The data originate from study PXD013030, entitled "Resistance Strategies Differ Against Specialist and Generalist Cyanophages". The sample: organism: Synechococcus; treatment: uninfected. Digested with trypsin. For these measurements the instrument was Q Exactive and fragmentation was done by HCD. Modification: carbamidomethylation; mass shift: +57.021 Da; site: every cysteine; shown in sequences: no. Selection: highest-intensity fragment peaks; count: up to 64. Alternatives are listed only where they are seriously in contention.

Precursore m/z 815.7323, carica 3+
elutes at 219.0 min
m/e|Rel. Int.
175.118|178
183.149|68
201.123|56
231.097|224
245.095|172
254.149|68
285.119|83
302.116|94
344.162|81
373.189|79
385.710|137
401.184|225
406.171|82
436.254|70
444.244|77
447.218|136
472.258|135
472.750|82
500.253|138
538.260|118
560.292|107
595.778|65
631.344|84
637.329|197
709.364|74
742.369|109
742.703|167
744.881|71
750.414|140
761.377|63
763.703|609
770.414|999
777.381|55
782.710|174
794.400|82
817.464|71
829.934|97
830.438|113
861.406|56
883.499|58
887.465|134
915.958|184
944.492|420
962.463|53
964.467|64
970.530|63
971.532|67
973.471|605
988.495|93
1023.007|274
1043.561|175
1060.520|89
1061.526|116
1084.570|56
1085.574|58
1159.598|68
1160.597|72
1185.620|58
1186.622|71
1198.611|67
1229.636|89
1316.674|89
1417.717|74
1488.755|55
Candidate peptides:
#1 VGPM(+15.99)VN(+0.98)GDGLATSWVGHIVFTDR (firm)
Formula: C108H165N29O34S
Precursor mass error: -1.8 ppm
Intensity explained: 59%
Measured neutral mass: 2444.175 Da
Residues whose order the peaks leave open: G7-D8, G9-L10, F20-D22
Marked peaks: 175.118 y1+ | 245.095 internal PM(+15.99) | 254.149 b3+ | 302.116 internal GPM(+15.99) | 344.162 internal PM(+15.99)V | 373.189 a4+ | 401.184 b4+ | 436.254 b5-CH4SO+ | 472.258 a5+ | 472.750 y8++ | 500.253 b5+ | 538.260 y4+ | 637.329 y5+ | 709.364 y12++ | 744.881 y13++ | 750.414 y6+ | 763.703 y21+++ | 782.710 y22+++ | 794.400 prec-CH4SO+++ | 829.934 y15++ | 830.438 y15++ M+1 | 887.465 y7+ | 915.958 y17++ | 944.492 y8+ | 964.467 y18-H2O++ | 973.471 y18++ | 1023.007 y19++ | 1043.561 y9+ | 1229.636 y10+ | 1316.674 y11+ | 1417.717 y12+ | 1488.755 y13+